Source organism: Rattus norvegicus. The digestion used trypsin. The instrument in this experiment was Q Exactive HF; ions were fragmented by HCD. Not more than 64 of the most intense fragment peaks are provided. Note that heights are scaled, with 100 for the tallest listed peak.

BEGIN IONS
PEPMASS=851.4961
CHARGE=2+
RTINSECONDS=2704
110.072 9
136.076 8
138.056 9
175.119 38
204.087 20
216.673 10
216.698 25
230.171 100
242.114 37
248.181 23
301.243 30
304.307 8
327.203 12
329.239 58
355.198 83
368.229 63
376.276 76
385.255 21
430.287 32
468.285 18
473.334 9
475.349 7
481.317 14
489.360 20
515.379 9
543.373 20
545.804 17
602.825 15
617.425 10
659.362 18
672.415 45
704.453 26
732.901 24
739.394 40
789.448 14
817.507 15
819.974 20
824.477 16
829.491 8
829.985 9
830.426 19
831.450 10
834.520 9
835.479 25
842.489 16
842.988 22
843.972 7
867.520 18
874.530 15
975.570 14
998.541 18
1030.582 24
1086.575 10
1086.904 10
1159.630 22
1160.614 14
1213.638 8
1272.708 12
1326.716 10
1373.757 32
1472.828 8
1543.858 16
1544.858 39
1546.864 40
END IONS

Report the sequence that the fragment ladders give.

The precursor m/z of 851.4961 at charge 2+ translates to a neutral mass of 1700.978 Da.

y series, C-terminal residue first, counted from water plus a proton (19.018):
y1 376.276: +357.258 = K(+229.16)
y2 489.360: +113.084 = L/I
y3 617.425: +128.065 = Q
y4 704.453: +87.028 = S
y5 867.520: +163.067 = Y
y6 1030.582: +163.062 = Y
y7 1159.630: +129.048 = E
y8 1272.708: +113.078 = L/I
y9 1373.757: +101.049 = T
MH+ - last y ion: 328.23 = V with the terminal +229.16

b series from the N-terminal end, starting value H+ (1.007):
b1 329.239: +328.232 = V with the terminal +229.16
b2 430.287: +101.048 = T
b3 543.373: +113.086 = L/I
b4 672.415: +129.042 = E
b5 835.479: +163.064 = Y
b6 998.541: +163.062 = Y
b8 1213.638: +215.097 = a gap that could be N + T, or Q + S
b9 1326.716: +113.078 = L/I
How far from the last b ion to MH+ minus water? 357.26 = K(+229.16)

Spectrum assigned to [+229.1629]-VTIEYYSQLK[+229.1629] (calc. 1700.975 Da). Caveat: nothing in these steps tells L from I.

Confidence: 99%
Labelled peaks:
136.076,imm. Y
230.171,intact tag
301.243,a1+
329.239,b1+
376.276,y1+
430.287,b2+
489.360,y2+
515.379,a3+
543.373,b3+
617.425,y3+
672.415,b4+
704.453,y4+
835.479,b5+
842.489,parent-H2O++
842.988,parent-NH3++
867.520,y5+
998.541,b6+
1030.582,y6+
1159.630,y7+
1213.638,b8+
1272.708,y8+
1326.716,b9+
1373.757,y9+